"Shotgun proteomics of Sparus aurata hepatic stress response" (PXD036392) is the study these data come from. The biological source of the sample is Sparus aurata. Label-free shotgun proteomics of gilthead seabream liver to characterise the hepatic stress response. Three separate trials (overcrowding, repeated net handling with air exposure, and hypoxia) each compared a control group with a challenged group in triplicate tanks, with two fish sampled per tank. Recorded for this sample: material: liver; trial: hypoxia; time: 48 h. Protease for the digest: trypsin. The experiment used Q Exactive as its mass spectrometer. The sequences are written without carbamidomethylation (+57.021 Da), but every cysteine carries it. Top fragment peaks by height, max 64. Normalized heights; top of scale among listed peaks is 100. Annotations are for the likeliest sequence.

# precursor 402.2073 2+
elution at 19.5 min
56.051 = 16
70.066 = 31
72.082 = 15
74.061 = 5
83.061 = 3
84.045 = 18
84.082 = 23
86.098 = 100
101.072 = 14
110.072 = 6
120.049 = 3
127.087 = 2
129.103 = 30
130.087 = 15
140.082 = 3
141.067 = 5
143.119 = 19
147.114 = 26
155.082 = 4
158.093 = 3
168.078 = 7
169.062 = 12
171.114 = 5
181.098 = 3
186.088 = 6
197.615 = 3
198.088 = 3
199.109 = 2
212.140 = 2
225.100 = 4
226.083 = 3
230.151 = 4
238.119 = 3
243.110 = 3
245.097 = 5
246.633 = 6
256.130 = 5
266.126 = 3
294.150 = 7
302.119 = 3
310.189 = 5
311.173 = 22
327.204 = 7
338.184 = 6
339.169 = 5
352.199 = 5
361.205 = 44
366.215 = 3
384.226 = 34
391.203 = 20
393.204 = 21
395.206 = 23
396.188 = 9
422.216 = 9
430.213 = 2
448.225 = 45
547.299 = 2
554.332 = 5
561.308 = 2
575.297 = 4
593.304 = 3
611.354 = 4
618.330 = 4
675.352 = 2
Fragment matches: 147.114 (y1); 294.150 (y2); 391.203 (y3); 448.225 (y4); 561.308 (y5); 618.330 (y6); 675.352 (y7); 186.088 (b2); 243.110 (b3); 129.103 (y1-H2O); 130.087 (y1-NH3); 230.151 (y2-CH4SO); 327.204 (y3-CH4SO); 384.226 (y4-CH4SO); 430.213 (y4-H2O); 554.332 (y6-CH4SO); 611.354 (y7-CH4SO); 168.078 (b2-H2O); 169.062 (b2-NH3); 225.100 (b3-H2O); 226.083 (b3-NH3); 339.169 (b4-NH3); 395.206 (b5-H2O); 396.188 (b5-NH3); 593.304 (b7-CH4SO); 101.072 (a1); 158.093 (a2); 393.204 (p-H2O++); 127.087 (int GP-CO); 143.119 (int GL-CO); 155.082 (int GP); 171.114 (int GL); 245.097 (int PM[+15.9949]); 302.119 (int GPM[+15.9949]); 70.066 (imm P); 84.045 (imm Q-NH3); 84.082 (imm K-NH3); 86.098 (imm L/I)
Assignment: QGGLGPM[+15.9949]K (prob. 0.99)
Precursor error: -0.8 ppm; Intensity explained: 74%; Bond coverage: 7 of 7; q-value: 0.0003; Order taken from the database: none